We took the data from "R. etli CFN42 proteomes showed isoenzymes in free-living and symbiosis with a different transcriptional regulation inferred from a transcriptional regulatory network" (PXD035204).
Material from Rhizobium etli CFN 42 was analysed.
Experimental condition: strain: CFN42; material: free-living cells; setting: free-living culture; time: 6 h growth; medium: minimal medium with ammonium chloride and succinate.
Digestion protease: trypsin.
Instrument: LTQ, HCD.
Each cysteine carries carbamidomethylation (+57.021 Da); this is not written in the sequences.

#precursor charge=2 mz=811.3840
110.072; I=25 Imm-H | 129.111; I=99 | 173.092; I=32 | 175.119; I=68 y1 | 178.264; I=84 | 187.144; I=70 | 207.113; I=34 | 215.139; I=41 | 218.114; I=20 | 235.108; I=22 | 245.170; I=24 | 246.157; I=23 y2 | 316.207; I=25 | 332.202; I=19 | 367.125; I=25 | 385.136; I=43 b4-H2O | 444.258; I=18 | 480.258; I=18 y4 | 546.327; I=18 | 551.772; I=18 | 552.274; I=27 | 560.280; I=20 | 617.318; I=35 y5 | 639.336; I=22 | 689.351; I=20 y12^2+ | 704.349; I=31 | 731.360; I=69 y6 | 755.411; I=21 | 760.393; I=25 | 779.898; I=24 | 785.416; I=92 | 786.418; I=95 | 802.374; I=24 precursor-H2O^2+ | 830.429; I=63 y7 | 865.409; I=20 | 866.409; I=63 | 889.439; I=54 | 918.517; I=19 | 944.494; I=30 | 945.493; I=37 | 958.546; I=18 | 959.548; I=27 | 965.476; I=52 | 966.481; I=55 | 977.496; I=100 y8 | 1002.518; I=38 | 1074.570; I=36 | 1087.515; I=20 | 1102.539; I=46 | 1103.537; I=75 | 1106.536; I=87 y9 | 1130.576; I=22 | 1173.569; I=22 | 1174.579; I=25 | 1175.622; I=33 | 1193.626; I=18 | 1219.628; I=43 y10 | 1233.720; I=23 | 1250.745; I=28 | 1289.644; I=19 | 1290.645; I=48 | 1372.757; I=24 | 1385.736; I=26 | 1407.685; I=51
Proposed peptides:
1. EDGTLEFVNHAYAR: confident
Chemical formula: C71H104N20O24 | Calculated mass: 1620.7532 Da | Cleavages seen: 10 of 13 | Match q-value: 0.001 | Neutral mass: 1620.753 Da | Order not shown by the fragments: E1-D2, G3-T4, A11-Y12